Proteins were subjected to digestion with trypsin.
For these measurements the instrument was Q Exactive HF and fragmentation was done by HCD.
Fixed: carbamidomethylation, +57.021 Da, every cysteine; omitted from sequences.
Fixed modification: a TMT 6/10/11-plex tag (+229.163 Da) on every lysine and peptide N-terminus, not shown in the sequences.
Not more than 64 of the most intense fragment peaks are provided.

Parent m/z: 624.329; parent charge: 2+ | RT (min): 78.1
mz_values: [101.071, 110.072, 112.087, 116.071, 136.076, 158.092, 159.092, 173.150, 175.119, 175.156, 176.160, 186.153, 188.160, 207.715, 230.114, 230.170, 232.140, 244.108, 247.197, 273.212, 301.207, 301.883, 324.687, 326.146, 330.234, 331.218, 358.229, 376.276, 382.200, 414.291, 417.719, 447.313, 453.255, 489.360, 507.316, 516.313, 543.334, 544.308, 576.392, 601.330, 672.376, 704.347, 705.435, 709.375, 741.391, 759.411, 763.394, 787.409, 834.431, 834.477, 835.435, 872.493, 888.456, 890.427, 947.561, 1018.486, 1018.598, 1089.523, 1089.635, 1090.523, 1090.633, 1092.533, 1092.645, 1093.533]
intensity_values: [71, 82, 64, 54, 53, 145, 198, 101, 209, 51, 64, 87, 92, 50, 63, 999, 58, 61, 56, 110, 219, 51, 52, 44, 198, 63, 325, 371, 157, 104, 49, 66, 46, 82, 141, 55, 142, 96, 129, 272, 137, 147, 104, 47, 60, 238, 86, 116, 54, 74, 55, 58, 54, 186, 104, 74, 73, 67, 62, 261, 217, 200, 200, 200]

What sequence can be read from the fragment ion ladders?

Precursor neutral mass is 1246.643 Da (m/z 624.329, charge state 2+).

Reading the y ions from the C-terminus, with water plus a proton (19.018) as the start:
y1 175.119: +156.101 = R
y2 232.140: +57.021 = G
y? 704.347: +472.207 = an unread stretch
y? 890.427: +186.080 = W
MH+ exceeds the last y ion by 357.22, corresponding to Q with the terminal +229.16

b ions, from the N-terminus, starting at a proton (1.007):
b1 358.229: +357.222 = Q with the terminal +229.16
b2 544.308: +186.079 = W
b3 601.330: +57.022 = G
b4 787.409: +186.079 = W
b5 888.456: +101.047 = T
Spacing between the final b ion and MH+ minus water: 341.18 = an unread stretch

Between the cleavages of b 888.456 and y 232.140, by the precursor mass: 128.06 = Q

Match: QWGWTQGR, calculated mass 1246.641 Da.

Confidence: 99%
Peaks accounted for: 101.071 imm Q | 112.087 imm R-NH3 | 158.092 y1-NH3 | 159.092 imm W | 175.119 y1 | 230.170 intact tag | 232.140 y2 | 330.234 a1 | 358.229 b1 | 516.313 a2 | 544.308 b2 | 601.330 b3 | 704.347 y6 | 759.411 a4 | 787.409 b4 | 888.456 b5 | 890.427 y7